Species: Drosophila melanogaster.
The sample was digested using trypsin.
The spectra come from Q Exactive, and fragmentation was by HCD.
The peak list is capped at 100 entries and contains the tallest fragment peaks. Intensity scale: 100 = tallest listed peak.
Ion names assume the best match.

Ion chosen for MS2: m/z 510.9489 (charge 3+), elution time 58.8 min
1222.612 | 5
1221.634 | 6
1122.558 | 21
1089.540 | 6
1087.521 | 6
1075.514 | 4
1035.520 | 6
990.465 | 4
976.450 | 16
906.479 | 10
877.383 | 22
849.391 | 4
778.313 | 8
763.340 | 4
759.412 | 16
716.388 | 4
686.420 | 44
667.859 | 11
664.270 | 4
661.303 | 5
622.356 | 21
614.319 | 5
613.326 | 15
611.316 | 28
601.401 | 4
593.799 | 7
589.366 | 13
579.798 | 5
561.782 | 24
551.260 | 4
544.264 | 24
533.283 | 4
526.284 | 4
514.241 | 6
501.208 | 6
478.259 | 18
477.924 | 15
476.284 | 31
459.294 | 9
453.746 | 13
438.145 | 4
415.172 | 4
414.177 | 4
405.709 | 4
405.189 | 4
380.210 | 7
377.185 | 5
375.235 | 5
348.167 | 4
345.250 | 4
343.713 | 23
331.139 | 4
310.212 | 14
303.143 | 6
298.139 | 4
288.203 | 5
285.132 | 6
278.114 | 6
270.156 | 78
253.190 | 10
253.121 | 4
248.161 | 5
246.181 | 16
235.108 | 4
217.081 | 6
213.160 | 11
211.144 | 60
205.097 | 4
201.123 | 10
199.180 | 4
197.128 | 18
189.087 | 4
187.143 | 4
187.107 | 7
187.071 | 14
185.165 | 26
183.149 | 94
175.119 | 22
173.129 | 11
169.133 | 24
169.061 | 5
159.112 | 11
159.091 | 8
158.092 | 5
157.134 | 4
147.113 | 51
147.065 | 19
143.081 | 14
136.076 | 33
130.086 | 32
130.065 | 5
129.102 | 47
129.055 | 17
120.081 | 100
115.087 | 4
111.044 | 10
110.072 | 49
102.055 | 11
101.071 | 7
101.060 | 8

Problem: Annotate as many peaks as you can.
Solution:
  102.055 imm(E)
  110.072 imm(H)
  120.081 imm(F)
  129.102 y1-H2O
  130.086 y1-NH3
  136.076 imm(Y)
  147.113 y1
  169.133 a2
  173.129 y3(2+)
  197.128 b2
  246.181 y2
  310.212 b3
  345.250 y3
  377.185 internal-YNV
  380.210 y6(2+)
  414.177 internal-EFH
  415.172 internal-HYN
  453.746 y7(2+)
  459.294 y4
  477.924 y12(3+)
  478.259 y12(3+) isotope
  501.208 internal-SEFH
  514.241 internal-HYNV
  526.284 internal-PLVSE
  561.782 y9(2+)
  593.799 b10(2+)
  611.316 y10(2+)
  622.356 y5
  667.859 y11(2+)
  716.388 y12(2+)
  759.412 y6
  906.479 y7
  1035.520 y8
  1122.558 y9
  1221.634 y10

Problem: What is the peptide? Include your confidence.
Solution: VPLVSEFHYNVVK (0.99)